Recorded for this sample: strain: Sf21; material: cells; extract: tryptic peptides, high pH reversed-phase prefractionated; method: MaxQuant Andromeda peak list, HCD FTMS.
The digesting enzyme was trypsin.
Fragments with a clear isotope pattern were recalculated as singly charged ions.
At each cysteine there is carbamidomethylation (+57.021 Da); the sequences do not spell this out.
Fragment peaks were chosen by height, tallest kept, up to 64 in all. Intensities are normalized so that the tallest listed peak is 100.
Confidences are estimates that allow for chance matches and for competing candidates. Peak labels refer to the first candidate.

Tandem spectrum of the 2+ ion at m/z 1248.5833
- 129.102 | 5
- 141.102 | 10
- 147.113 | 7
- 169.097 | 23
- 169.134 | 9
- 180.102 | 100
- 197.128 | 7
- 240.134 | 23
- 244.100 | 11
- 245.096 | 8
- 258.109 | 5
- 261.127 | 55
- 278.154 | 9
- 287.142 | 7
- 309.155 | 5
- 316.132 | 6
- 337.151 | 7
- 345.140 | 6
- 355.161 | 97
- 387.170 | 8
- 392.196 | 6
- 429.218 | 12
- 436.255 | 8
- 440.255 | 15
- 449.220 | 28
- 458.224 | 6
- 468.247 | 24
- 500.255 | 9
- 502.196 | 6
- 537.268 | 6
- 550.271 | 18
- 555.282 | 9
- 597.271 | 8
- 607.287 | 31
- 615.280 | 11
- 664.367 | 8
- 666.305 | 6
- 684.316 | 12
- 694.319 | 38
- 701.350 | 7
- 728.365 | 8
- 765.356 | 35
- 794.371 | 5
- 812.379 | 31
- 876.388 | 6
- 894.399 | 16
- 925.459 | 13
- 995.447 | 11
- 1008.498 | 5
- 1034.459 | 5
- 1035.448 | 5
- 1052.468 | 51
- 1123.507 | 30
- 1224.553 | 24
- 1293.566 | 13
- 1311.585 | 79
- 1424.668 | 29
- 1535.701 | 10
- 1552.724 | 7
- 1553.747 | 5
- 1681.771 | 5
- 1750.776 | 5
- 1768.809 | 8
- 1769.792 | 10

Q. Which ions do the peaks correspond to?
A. y1-H2O (129.102), int. PA-CO (141.102), y1 (147.113), int. PA (169.097), b2-CH4SO (197.128), int. PAA (240.134), int. M(ox)P (245.096), int. EQ (258.109), b2 (261.127), y2 (278.154), int. M(ox)PA (316.132), int. SEQ (345.140), int. PAAD (355.161), int. M(ox)PAA (387.170), y3 (392.196), b4 (429.218), b5-CH4SO (436.255), y4 (449.220), int. LSEQ (458.224), int. PAADL (468.247), b5 (500.255), y5 (550.271), int. PAADLS (555.282), b6-H2O (597.271), y6 (607.287), b6 (615.280), b7-CH4SO (664.367), y7 (694.319), b7 (728.365), y8 (765.356), y9-H2O (876.388), y9 (894.399), y10 (995.447), b10-CH4SO (1008.498), y11-NH3 (1035.448), y11 (1052.468), y12 (1123.507), y13 (1224.553), y14-H2O (1293.566), y14 (1311.585), y15 (1424.668), y16-NH3 (1535.701), y16 (1552.724), y17 (1681.771), y18 (1768.809)

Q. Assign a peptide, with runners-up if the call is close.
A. IM(ox)PAADLSEQISTAGTEASGTGNMK
Confidence: 0.99

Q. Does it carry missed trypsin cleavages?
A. No.

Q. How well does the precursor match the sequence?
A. Using the theoretical m/z of 1248.5833, one obtains an error of 0.0 ppm.

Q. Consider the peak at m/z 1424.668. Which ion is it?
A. m/z 1424.668: y15, the last 15 residues (ISTAGTEASGTGNMK), charge 1+.